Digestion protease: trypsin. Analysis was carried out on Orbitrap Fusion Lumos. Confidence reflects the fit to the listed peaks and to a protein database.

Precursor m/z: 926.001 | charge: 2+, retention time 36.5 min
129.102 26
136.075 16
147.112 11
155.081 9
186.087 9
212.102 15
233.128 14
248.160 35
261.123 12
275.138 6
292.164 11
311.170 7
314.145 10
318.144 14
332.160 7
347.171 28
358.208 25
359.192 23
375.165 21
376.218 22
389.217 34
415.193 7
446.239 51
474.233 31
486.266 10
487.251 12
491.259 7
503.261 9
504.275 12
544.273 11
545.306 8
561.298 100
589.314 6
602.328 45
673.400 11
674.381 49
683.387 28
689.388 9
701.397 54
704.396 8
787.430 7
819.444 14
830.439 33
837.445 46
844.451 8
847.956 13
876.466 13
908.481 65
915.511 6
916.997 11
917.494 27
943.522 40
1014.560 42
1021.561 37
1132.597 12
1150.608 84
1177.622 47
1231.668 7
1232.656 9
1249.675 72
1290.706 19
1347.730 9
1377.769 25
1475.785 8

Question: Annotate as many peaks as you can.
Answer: y1+ +K 147.112; y2+ +T 248.160; y3+ +Q 376.218; y4+ +Q 504.275; y5+ +G 561.298; y6+ +I 674.381; y7+ +Y 837.445; y8+ +A 908.481; y9+ +I 1021.561; y10+ +E 1150.608; y11+ +V 1249.675; y12+ +K 1377.769; y12++ 689.388; y14++ +PY 819.444; y15++ +G 847.956; y16++ +G 876.466; b4+ 311.170; b5+ +Y 474.233; b6+ +K 602.328; b7+ +V 701.397; b8+ +E 830.439; b9+ +I 943.522; b10+ +A 1014.560; b11+ +Y 1177.622; b11++ 589.314; b12+ +I 1290.706; b13+ +G 1347.730; b14+ +Q 1475.785; y3-H2O+ 358.208; y3-NH3+ 359.192; y4-H2O+ 486.266; y4-NH3+ 487.251; y5-NH3+ 544.273; y10-H2O+ 1132.597; y11-H2O+ 1231.668; y11-NH3+ 1232.656; b7-H2O+ 683.387; a2+ 129.102; a5+ 446.239; a7+ 673.400; p-H2O++ 916.997; p-NH3++ 917.494; internal GP 155.081; internal GQ 186.087; internal GGP 212.102; internal PY-CO 233.128; internal PY 261.123; internal YK 292.164; internal GQQ 314.145; internal GPY 318.144; internal GGPY 375.165; internal PYK 389.217; internal GQQT 415.193; immonium Y 136.075

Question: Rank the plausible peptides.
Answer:
1. VGGPYKVEIAYIGQQTK, 0.99

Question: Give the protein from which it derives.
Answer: Cell envelope biogenesis protein OmpA (CTM62_09110, A0A2D3L8F9), residues 72 to 88 (shared; other genes: 12).

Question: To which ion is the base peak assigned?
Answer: The ion y5+ accounts for m/z 561.298: the last 5 residues (GQQTK), charge 1+.

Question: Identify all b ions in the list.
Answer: b4, b5, b6, b7, b8, b9, b10, b11, b12, b13 and b14.